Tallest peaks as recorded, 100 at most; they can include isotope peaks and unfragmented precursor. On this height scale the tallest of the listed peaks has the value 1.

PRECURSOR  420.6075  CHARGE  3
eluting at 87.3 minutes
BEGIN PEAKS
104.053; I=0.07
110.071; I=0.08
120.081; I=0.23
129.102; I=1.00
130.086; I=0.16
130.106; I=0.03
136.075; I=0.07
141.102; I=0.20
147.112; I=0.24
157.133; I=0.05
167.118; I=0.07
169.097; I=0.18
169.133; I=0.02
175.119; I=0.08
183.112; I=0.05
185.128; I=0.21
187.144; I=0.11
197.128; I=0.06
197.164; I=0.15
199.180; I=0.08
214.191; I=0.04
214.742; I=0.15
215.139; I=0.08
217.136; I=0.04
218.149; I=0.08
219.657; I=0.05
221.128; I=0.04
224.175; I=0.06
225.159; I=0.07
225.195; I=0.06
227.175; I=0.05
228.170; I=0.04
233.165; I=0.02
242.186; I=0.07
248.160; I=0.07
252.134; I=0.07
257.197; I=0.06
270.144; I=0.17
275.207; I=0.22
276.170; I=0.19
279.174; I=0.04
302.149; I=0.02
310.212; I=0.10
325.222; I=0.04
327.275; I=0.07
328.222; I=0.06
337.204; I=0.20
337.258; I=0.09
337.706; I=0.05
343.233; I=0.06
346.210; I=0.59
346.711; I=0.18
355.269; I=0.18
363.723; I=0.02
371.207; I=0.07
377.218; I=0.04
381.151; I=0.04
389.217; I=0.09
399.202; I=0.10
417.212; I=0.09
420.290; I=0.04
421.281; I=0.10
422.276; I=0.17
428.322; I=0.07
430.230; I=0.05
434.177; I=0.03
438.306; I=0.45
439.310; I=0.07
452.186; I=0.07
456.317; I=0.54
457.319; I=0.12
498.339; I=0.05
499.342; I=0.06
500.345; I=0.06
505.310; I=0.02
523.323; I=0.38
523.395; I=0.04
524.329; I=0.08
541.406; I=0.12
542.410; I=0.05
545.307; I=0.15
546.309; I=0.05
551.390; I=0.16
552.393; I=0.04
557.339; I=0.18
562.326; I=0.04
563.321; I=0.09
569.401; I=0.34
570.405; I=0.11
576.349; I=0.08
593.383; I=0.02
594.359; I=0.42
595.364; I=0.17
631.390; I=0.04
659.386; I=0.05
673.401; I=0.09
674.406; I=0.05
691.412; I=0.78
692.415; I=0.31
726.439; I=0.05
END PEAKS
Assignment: KLITIPATFKK
Assignment confidence: 0.75
Competing matches: KLLTIPATFKK 0.25
Mass alone cannot separate the I and L versions.
Neutral mass: 1258.801 Da
Fragment ions for the leading candidate: y_1 at 147.112, y_2 at 275.207, y_3 at 422.276, y_4 at 523.323, y_5 at 594.359, y_6 at 691.412, y_6 2+ at 346.210, b_2 at 242.186, b_3 at 355.269, b_4 at 456.317, b_5 at 569.401, y_1-H2O at 129.102, y_1-NH3 at 130.086, y_2-H2O at 257.197, y_4-H2O at 505.310, y_5-H2O at 576.349, y_6-H2O at 673.401, y_6-H2O 2+ at 337.204, b_2-H2O at 224.175, b_2-NH3 at 225.159, b_3-H2O at 337.258, b_3-H2O 2+ at 169.133, b_4-H2O at 438.306, b_4-H2O 2+ at 219.657, b_5-H2O at 551.390, a_2 at 214.191, a_3 at 327.275, a_4 at 428.322, a_5 at 541.406, PA-CO internal at 141.102, PA internal at 169.097, IT-CO internal at 187.144, IT-H2O internal at 197.128, LI-CO internal at 199.180, IT internal at 215.139, LI internal at 227.175, PAT-H2O internal at 252.134, PAT internal at 270.144, FK internal at 276.170, LIT-H2O internal at 310.212, LIT internal at 328.222, TFK internal at 377.218, PATF internal at 417.212, PATFK internal at 545.307, imm. F at 120.081, y_1-H2O 13C at 130.106, y_6-H2O 2+ 13C at 337.706, y_6 2+ 13C at 346.711, b_4-H2O 13C at 439.310, b_4 13C at 457.319, y_4 13C at 524.329, a_5 13C at 542.410, PATFK internal 13C at 546.309, b_5-H2O 13C at 552.393, b_5 13C at 570.405, y_5 13C at 595.364, y_6-H2O 13C at 674.406, y_6 13C at 692.415

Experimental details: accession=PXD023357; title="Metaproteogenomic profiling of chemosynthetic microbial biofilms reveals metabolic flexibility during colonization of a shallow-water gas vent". Sample conditions: organism: microbial mat metagenome (Epsilon- and Gammaproteobacteria); material: filamentous microbial biofilm; setting: shallow-water marine gas vent, about 3 m depth; extract: total protein, Laemmli buffer and urea, in-gel trypsin digest; method: label-free nanoLC-MS/MS, C18, Q Exactive HF, data-dependent acquisition. Digestion of the proteins employed trypsin.